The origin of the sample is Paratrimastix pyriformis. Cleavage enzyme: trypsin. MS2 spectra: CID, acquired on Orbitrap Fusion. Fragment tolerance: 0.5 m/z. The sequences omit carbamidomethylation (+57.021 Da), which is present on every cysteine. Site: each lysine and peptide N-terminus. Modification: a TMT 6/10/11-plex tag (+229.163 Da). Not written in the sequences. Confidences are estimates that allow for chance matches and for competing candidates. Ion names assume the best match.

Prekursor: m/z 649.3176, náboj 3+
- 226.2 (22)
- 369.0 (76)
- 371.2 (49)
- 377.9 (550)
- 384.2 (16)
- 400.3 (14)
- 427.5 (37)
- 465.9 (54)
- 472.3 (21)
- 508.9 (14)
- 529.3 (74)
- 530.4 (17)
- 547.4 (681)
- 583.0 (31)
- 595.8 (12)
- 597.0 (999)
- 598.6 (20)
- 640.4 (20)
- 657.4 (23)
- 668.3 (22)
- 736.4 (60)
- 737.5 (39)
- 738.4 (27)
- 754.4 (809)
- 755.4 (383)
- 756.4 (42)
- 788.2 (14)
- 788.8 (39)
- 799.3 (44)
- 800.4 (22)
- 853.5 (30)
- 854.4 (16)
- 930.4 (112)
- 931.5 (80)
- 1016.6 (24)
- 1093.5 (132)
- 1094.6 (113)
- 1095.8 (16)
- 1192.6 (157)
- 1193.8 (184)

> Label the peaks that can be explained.
| m/z | ion |
|---|---|
| 371.2 | y3 |
| 472.3 | y4 |
| 529.3 | y5 |
| 657.4 | y6 |
| 754.4 | y7 |
| 377.9 | y7++ |
| 853.5 | y8 |
| 427.5 | y8++ |
| 1016.6 | y9 |
| 668.3 | b3 |
| 799.3 | b4 |
| 930.4 | b5 |
| 1093.5 | b6 |
| 547.4 | b6++ |
| 1192.6 | b7 |
| 597.0 | b7++ |
| 788.8 | b11++ |
| 736.4 | y7-H2O |
| 530.4 | y5 M+1 |
| 755.4 | y7 M+1 |
| 800.4 | b4 M+1 |
| 854.4 | y8 M+1 |
| 931.5 | b5 M+1 |
| 1094.6 | b6 M+1 |

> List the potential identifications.
MCFMMYVPQGTPVR
Estimated probability: 99%